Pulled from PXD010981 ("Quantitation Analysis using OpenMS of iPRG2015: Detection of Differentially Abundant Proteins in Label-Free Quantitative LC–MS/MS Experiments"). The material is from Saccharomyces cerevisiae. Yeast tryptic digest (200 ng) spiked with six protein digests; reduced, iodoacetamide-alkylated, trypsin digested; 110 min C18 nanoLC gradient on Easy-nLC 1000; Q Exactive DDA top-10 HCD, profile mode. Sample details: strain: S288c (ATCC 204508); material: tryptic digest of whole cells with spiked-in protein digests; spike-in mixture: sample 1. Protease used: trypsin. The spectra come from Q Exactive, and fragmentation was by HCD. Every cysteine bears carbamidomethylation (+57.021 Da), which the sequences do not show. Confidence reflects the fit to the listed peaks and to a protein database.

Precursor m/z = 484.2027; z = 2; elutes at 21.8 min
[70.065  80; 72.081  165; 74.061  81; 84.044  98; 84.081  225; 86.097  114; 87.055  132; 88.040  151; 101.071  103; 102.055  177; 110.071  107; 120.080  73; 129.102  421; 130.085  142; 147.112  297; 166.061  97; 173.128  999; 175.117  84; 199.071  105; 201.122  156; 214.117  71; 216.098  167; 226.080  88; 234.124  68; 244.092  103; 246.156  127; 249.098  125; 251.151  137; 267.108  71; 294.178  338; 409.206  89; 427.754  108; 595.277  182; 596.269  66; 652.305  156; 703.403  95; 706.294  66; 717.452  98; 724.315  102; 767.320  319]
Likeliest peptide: NEEGEDFK
Chance of being right: 99%
Other candidates: none in contention
Mass error: -2.3 ppm
Bonds covered: 5 of 7
From protein: Asparagine--tRNA ligase, cytoplasmic (DED81, P38707)
Species: Saccharomyces cerevisiae
Precursor neutral mass: 966.391 Da
Order not shown by the fragments: N1-E2, G4-E5
Peaks accounted for:
84.044	imm E-H2O
84.081	imm K-NH3
87.055	a1+
88.040	imm D
102.055	imm E
120.080	imm F
129.102	y1-H2O+
130.085	y1-NH3+
147.112	y1+
216.098	a2+
226.080	b2-H2O+
244.092	b2+
294.178	y2+
409.206	y3+
595.277	y5+
706.294	y6-H2O+
724.315	y6+